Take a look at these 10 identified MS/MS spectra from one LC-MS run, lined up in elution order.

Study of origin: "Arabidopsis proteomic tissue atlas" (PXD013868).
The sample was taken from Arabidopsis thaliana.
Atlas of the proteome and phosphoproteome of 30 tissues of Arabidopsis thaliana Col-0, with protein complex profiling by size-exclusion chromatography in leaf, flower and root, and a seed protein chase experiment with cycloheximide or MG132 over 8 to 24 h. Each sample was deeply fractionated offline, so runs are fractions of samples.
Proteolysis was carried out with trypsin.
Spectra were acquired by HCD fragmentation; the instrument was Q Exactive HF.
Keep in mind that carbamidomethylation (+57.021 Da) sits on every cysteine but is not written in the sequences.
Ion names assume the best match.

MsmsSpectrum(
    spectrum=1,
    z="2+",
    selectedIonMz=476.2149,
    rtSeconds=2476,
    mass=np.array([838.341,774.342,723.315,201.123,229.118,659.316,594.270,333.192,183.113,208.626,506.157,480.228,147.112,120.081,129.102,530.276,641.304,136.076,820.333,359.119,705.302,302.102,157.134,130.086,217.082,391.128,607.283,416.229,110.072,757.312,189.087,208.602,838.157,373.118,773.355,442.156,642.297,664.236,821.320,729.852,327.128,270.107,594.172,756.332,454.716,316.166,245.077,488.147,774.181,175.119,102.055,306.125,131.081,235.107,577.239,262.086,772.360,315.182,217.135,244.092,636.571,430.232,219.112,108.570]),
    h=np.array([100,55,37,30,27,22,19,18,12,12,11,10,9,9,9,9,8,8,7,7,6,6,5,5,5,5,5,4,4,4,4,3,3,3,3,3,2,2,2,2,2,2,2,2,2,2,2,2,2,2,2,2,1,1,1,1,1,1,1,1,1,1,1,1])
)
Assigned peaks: 147.112 [y1 +K]; 333.192 [y2 +W]; 480.228 [y3 +M(ox)]; 594.270 [y4 +N]; 723.315 [y5 +E]; 838.341 [y6 +D]; 229.118 [b2 +ID]; 129.102 [y1-H2O]; 130.086 [y1-NH3]; 315.182 [y2-H2O]; 316.166 [y2-NH3]; 416.229 [y3-CH4SO]; 530.276 [y4-CH4SO]; 577.239 [y4-NH3]; 659.316 [y5-CH4SO]; 705.302 [y5-H2O]; 774.342 [y6-CH4SO]; 820.333 [y6-H2O]; 821.320 [y6-NH3]; 201.123 [a2]; 217.082 [int(DE-CO)]; 244.092 [int(EN)]; 245.077 [int(DE)]; 262.086 [int(NM(ox))]; 359.119 [int(DEN)]; 373.118 [int(ENM(ox)-H2O)]; 391.128 [int(ENM(ox))]; 506.157 [int(DENM(ox))]; 102.055 [imm E]
Rank 1: IDENM(ox)WK (high)
Modified residues: oxidation on M5
Calculated monoisotopic mass: 950.4168 Da
Residues whose order the peaks leave open: none

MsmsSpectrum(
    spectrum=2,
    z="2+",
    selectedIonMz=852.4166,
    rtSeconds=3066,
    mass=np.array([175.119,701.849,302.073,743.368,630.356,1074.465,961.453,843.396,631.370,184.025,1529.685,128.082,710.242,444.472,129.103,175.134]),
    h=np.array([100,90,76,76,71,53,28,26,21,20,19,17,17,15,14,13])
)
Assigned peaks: 175.119 [y1 +R]; 630.356 [y5]; 961.453 [y8 +SED]; 701.849 [y12^2+]; 743.368 [b7]; 1074.465 [b10 +SED]; 843.396 [precursor-H2O^2+]
Rank 1: VSDGRLDSEDLVQDR (fairly high)
Modified residues: none
Calculated monoisotopic mass: 1702.8122 Da
Residues whose order the peaks leave open: V1-D3, G4-D7, S8-D10, L11-D14

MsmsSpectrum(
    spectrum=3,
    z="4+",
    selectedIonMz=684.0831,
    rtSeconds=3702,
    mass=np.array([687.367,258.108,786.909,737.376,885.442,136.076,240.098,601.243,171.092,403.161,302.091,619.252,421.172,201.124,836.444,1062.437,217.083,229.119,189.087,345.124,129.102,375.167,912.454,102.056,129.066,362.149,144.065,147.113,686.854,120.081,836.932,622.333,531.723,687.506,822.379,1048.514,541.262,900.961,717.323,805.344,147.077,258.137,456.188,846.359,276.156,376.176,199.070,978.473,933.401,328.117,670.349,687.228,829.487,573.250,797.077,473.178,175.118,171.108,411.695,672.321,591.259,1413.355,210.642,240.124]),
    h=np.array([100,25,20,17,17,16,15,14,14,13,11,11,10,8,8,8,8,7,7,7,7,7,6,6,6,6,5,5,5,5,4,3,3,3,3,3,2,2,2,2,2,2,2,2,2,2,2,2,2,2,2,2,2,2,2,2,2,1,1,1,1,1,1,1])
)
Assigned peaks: 147.113 [y1 +K]; 276.156 [y2 +E]; 829.487 [y7]; 622.333 [y11^2+]; 686.854 [y12^2+ +E]; 737.376 [y13^2+ +T]; 786.909 [y14^2+ +V]; 836.444 [y15^2+ +V]; 900.961 [y16^2+ +E]; 217.083 [b2 +DT]; 805.344 [b7]; 933.401 [b8 +Q]; 1062.437 [b9 +E]; 531.723 [b9^2+]; 129.102 [y1-H2O]; 199.070 [b2-H2O]; 328.117 [b3-H2O]; 672.321 [b12-H2O^2+]; 189.087 [a2]; 102.056 [imm E]
Rank 1: DTEMKEAQEVVTEADVEKKPAEEK (fairly high)
Modified residues: none
Calculated monoisotopic mass: 2732.3062 Da
Residues whose order the peaks leave open: D1-T2, E3-A7, A14-E17, K18-E22

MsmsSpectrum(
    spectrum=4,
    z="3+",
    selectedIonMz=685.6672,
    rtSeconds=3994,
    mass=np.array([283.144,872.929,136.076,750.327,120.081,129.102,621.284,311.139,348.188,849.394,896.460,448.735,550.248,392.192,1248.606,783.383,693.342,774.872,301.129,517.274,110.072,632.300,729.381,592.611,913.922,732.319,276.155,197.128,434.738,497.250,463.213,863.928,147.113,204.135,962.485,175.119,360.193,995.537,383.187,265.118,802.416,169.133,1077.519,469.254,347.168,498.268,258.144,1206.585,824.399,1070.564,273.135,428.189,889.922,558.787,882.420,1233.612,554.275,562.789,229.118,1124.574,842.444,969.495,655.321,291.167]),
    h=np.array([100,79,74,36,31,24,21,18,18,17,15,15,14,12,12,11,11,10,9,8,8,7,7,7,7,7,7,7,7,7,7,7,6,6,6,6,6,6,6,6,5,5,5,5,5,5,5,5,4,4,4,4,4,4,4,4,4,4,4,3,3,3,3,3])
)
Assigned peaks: 147.113 [y1 +K]; 204.135 [y2 +G]; 291.167 [y3 +S]; 348.188 [y4 +G]; 463.213 [y5 +D]; 550.248 [y6 +S]; 621.284 [y7 +A]; 750.327 [y8 +E]; 849.394 [y9 +V]; 962.485 [y10 +L]; 1248.606 [y13 +GTQ]; 693.342 [y14^2+ +H]; 774.872 [y15^2+ +Y]; 824.399 [y16^2+ +V]; 872.929 [y17^2+ +P]; 311.139 [b2 +YF]; 1206.585 [b10]; 129.102 [y1-H2O]; 732.319 [y8-H2O]; 863.928 [y17-H2O^2+]; 283.144 [a2]; 169.133 [int(PV-CO)]; 197.128 [int(PV)]; 229.118 [int(VE)]; 273.135 [int(YH-CO)]; 301.129 [int(YH)]; 360.193 [int(PVY)]; 497.250 [int(PVYH)]; 554.275 [int(PVYHG)]; 655.321 [int(PVYHGT)]; 110.072 [imm H]; 120.081 [imm F]; 136.076 [imm Y]
Rank 1: YFPVYHGTQLVEASDGSGK (high)
Modified residues: none
Calculated monoisotopic mass: 2053.9745 Da
Residues whose order the peaks leave open: Y1-F2, G7-Q9

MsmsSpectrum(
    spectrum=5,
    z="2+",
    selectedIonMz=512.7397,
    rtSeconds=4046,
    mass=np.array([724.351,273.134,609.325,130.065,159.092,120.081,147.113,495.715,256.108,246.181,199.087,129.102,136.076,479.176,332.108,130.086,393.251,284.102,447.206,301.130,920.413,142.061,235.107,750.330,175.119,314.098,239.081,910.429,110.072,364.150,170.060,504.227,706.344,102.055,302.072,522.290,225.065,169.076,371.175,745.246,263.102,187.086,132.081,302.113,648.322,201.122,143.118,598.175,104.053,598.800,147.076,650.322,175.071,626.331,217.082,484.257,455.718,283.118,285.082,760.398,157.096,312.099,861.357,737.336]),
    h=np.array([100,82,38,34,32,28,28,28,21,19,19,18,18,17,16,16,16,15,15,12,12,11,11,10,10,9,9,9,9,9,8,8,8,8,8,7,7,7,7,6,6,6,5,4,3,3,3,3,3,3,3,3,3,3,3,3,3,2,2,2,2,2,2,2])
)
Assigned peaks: 147.113 [y1 +K]; 246.181 [y2 +V]; 393.251 [y3 +F]; 522.290 [y4 +E]; 609.325 [y5 +S]; 724.351 [y6 +D]; 910.429 [y7 +W]; 455.718 [y7^2+]; 301.130 [b2 +NW]; 129.102 [y1-H2O]; 130.086 [y1-NH3]; 706.344 [y6-H2O]; 447.206 [y7-NH3^2+]; 283.118 [b2-H2O]; 284.102 [b2-NH3]; 273.134 [a2]; 504.227 [precursor-NH3^2+]; 217.082 [int(SE)]; 302.113 [int(WD)]; 314.098 [int(DSE-H2O)]; 332.108 [int(DSE)]; 364.150 [int(SEF)]; 479.176 [int(DSEF)]; 102.055 [imm E]; 120.081 [imm F]; 159.092 [imm W]
Rank 1: NWDSEFVK (high)
Modified residues: none
Calculated monoisotopic mass: 1023.4662 Da
Residues whose order the peaks leave open: none

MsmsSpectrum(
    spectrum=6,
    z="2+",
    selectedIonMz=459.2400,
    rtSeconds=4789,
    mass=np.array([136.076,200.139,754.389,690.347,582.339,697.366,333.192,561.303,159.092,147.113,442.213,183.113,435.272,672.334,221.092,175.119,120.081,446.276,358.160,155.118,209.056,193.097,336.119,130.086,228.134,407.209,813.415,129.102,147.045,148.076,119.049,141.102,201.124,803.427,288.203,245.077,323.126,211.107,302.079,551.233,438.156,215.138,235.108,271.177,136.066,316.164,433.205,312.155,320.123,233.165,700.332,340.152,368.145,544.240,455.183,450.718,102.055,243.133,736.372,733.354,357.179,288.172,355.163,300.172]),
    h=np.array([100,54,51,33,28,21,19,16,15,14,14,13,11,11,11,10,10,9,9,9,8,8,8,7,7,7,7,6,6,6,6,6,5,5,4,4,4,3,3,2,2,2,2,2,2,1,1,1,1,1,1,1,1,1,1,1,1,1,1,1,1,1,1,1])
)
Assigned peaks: 147.113 [y1 +K]; 333.192 [y2 +W]; 446.276 [y3 +L]; 561.303 [y4 +D]; 690.347 [y5 +E]; 803.427 [y6 +L]; 228.134 [b2 +NL]; 357.179 [b3 +E]; 129.102 [y1-H2O]; 130.086 [y1-NH3]; 316.164 [y2-NH3]; 672.334 [y5-H2O]; 211.107 [b2-NH3]; 340.152 [b3-NH3]; 200.139 [a2]; 358.160 [int(LED)]; 544.240 [int(EDLW)]; 102.055 [imm E]; 159.092 [imm W]
Rank 1: NLEDLWK (high)
Modified residues: none
Calculated monoisotopic mass: 916.4654 Da
Residues whose order the peaks leave open: none
Probably co-isolated: YGDFFLR, charge 2, m/z 459.23; its peaks: 175.119 [y1]; 221.092 [b2]; 288.203 [y2]; 336.119 [b3]; 435.272 [y3]; 582.339 [y4]; 697.366 [y5]; 754.389 [y6]

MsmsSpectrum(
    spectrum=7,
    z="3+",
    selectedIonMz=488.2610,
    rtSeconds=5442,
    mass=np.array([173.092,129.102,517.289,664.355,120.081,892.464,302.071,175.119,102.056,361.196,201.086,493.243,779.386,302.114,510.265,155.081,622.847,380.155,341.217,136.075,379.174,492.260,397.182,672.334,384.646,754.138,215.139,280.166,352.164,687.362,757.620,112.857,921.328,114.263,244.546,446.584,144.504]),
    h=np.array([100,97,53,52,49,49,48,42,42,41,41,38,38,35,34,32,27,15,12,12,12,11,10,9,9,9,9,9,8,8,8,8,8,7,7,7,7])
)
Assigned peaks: 175.119 [y1 +R]; 361.196 [y2 +W]; 517.289 [y4 +GV]; 664.355 [y5 +F]; 779.386 [y6 +D]; 892.464 [y7 +L]; 201.086 [b2 +AE]; 622.847 [y10-H2O^2+]; 687.362 [y11-H2O^2+]; 493.243 [b9-H2O^2+]; 173.092 [a2]; 102.056 [imm E]; 120.081 [imm F]
Rank 1: AEELKLDFGVWR (high)
Modified residues: none
Calculated monoisotopic mass: 1461.7616 Da
Residues whose order the peaks leave open: A1-E2, E3-K5, G9-V10

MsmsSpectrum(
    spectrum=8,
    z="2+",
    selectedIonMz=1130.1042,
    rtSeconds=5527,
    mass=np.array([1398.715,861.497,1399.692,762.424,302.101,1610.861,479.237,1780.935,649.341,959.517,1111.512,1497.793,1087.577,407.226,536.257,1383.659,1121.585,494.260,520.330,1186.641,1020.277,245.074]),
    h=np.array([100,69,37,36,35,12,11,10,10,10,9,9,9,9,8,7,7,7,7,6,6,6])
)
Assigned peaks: 1087.577 [y9]; 1186.641 [y10 +V]; 1398.715 [y12 +PD]; 1497.793 [y13 +V]; 1610.861 [y14 +L]; 959.517 [y17^2+ +HGL]; 479.237 [b5]; 536.257 [b6 +G]; 649.341 [b7 +L]; 762.424 [b8 +L]; 861.497 [b9 +V]; 1121.585 [precursor-NH3^2+]
Rank 1: NAGVHGLLVPDVPLEETETLR (fairly high)
Modified residues: none
Calculated monoisotopic mass: 2258.1907 Da
Residues whose order the peaks leave open: N1-V4, P10-D11, P13-R21

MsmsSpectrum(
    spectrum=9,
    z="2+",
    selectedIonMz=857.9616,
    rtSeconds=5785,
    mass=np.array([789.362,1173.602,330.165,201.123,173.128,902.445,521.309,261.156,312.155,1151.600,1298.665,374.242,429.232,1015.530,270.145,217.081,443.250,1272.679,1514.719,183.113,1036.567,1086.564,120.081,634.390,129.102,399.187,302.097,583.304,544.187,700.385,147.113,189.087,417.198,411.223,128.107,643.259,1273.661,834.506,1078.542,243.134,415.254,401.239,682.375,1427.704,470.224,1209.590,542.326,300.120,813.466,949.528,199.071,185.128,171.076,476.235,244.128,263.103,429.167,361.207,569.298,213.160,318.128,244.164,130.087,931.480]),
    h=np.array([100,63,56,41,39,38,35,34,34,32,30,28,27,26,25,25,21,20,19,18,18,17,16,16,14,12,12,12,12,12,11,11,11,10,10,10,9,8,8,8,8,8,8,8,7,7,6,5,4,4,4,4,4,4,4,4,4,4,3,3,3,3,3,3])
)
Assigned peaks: 147.113 [y1 +K]; 361.207 [y3 +DV]; 476.235 [y4 +D]; 789.362 [y7 +PTD]; 902.445 [y8 +L]; 1015.530 [y9 +L]; 1086.564 [y10 +A]; 1173.602 [y11 +S]; 1272.679 [y12 +V]; 201.123 [b2 +IS]; 330.165 [b3 +E]; 443.250 [b4 +L]; 700.385 [b7 +VSA]; 813.466 [b8 +L]; 129.102 [y1-H2O]; 130.087 [y1-NH3]; 183.113 [b2-H2O]; 312.155 [b3-H2O]; 682.375 [b7-H2O]; 173.128 [a2]; 415.254 [a4]; 185.128 [int(AL)]; 189.087 [int(SE-CO)]; 199.071 [int(SE-H2O)]; 213.160 [int(LV)]; 217.081 [int(SE)]; 243.134 [int(EL)]; 429.232 [int(SELV)]; 544.187 [int(PTDDD)]; 643.259 [int(PTDDDV)]
Rank 1: ISELVSALLPTDDDVK (high)
Modified residues: none
Calculated monoisotopic mass: 1713.9036 Da
Residues whose order the peaks leave open: I1-S2, P10-D12, D14-V15
Probably co-isolated: VTSEFDSDSLLFLNK, charge 2, m/z 857.93; its peaks: 261.156 [y2]; 374.242 [y3]; 417.198 [b4]; 521.309 [y4]; 634.390 [y5]; 834.506 [y7]; 1036.567 [y9]; 1151.600 [y10]; 1298.665 [y11]; 1427.704 [y12]

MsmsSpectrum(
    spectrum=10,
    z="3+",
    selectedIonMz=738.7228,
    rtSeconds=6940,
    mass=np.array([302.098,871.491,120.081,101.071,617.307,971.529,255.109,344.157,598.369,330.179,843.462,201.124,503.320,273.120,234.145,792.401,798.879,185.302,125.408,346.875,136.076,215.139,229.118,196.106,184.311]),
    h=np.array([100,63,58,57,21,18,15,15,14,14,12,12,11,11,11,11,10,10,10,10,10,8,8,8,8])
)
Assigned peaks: 234.145 [y2 +SK]; 503.320 [y5 +LGV]; 871.491 [y15^2+]; 971.529 [y17^2+ +AE]; 273.120 [b3 +GSQ]; 344.157 [b4 +A]; 255.109 [b3-H2O]; 101.071 [imm Q]; 136.076 [imm Y]
Rank 1: GSQAEPYLTHLSQWILGVSK (fairly high)
Modified residues: none
Calculated monoisotopic mass: 2213.1481 Da
Residues whose order the peaks leave open: G1-Q3, P6-I15, L16-V18, S19-K20